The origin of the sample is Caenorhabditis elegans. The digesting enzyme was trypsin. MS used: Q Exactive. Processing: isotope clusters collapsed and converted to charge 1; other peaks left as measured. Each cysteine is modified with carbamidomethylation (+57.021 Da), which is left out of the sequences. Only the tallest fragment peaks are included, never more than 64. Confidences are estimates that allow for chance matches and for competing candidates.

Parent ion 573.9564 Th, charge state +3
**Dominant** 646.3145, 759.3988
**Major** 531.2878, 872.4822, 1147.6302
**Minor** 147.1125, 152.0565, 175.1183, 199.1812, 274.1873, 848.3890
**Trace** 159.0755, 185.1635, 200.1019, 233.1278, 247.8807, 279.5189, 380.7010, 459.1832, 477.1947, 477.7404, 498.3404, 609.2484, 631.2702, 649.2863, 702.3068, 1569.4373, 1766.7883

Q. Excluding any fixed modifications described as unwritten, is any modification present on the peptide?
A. Negative.

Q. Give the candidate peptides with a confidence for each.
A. PYSEATAQLIDQEVR
Posterior probability: 0.99

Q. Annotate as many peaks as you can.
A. 646.3145 [y5], 759.3988 [y6], 872.4822 [y7], 531.2878 [y4], 175.1183 [y1], 274.1873 [y2], 631.2702 [b6-H2O], 477.1947 [b4], 649.2863 [b6], 200.1019 [int(AQ)], 459.1832 [b4-H2O], 233.1278 [a2], 702.3068 [b7-H2O]

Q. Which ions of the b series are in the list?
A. b4 and b6.

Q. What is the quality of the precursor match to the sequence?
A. The deviation from the calculated m/z of 573.9565 is -0.1 ppm.

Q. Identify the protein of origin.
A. AFG3-like protein spg-7 (spg-7, Q9N3T5), residues 673 to 687.